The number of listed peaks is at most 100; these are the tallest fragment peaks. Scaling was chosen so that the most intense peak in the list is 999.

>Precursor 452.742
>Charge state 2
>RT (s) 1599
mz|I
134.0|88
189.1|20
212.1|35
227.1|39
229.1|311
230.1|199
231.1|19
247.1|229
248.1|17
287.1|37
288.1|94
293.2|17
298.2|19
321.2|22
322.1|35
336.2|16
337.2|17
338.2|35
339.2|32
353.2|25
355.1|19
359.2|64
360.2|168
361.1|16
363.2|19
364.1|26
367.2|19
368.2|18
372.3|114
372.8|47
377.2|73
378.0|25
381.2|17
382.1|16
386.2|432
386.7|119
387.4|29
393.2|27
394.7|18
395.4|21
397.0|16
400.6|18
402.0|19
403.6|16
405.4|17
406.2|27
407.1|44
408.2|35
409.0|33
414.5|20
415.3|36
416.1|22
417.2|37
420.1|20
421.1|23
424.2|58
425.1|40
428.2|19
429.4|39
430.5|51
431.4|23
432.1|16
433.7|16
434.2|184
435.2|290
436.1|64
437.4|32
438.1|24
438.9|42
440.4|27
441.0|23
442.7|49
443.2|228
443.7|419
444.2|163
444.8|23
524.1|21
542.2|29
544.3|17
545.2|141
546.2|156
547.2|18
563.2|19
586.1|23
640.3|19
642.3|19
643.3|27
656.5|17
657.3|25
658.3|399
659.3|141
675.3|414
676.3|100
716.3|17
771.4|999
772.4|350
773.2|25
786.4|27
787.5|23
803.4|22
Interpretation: TKEEEIR
How sure: weak
Precursor neutral mass: 903.469 Da
Peaks accounted for: 288.1 y2+; 417.2 y3+; 546.2 y4+; 675.3 y5+; 803.4 y6+; 230.1 b2+; 359.2 b3+; 657.3 y5-H2O+; 786.4 y6-NH3+; 212.1 b2-H2O+; 443.7 p-H2O++; 547.2 y4+ M+1; 676.3 y5+ M+1

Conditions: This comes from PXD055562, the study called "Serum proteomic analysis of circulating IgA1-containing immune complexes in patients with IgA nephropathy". Sampled organism(s): Homo sapiens. Sample details: material: blood serum; extract: polymeric IgA1 fraction. The peptides result from digestion with trypsin. Analysis was carried out on LTQ Orbitrap Velos. Fragments were measured at unit resolution, so match them within 0.5 m/z.